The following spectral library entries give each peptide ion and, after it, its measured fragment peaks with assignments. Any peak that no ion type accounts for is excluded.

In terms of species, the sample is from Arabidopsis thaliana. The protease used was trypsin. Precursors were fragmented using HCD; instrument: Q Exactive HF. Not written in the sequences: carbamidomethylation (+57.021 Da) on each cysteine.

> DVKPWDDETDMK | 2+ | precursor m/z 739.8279
104.053 (1) (imm M)
129.102 (100) (y1-H2O)
130.086 (2) (y1-NH3)
147.112 (5) (y1)
187.108 (10) (a2)
215.103 (1) (b2)
228.171 (3) (int(VK))
278.153 (15) (y2)
284.139 (3) (int(PW))
325.186 (1) (b3-H2O)
343.198 (3) (b3)
494.224 (3) (y4)
514.195 (1) (int(PWDD))
568.734 (9) (y9^2+)
623.271 (3) (y5)
624.264 (1) (y10-NH3^2+)
632.779 (13) (y10^2+)
643.234 (1) (int(PWDDE))
682.315 (3) (y11^2+)
853.324 (4) (y7)
1039.407 (5) (y8)
1136.458 (59) (y9)
1201.500 (4) (b10)
Confidence in the match: confident, 99%